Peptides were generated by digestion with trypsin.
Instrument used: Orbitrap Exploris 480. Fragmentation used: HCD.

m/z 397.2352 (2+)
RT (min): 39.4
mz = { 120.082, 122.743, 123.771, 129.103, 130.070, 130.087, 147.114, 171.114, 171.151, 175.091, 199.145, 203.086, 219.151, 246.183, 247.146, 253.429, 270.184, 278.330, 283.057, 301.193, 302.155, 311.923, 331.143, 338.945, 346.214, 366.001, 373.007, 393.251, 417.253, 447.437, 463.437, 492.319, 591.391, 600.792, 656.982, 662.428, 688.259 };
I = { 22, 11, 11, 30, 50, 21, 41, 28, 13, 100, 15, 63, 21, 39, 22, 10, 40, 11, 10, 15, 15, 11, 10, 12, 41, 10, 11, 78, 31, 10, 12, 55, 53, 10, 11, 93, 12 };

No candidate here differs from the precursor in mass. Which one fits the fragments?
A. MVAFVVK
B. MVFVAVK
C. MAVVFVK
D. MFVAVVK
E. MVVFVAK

MAVVFVK, option C.

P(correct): 0.99
Marked peaks: 120.082 = immonium F | 129.103 = y1-H2O | 130.087 = y1-NH3 | 147.114 = y1 | 171.114 = internal AV | 171.151 = internal VV-CO | 175.091 = a2 | 199.145 = internal VV | 203.086 = b2 | 219.151 = internal VF-CO | 246.183 = y2 | 247.146 = internal VF | 270.184 = internal AVV | 302.155 = b3 | 346.214 = internal VVF | 393.251 = y3 | 417.253 = internal AVVF | 492.319 = y4 | 591.391 = y5 | 662.428 = y6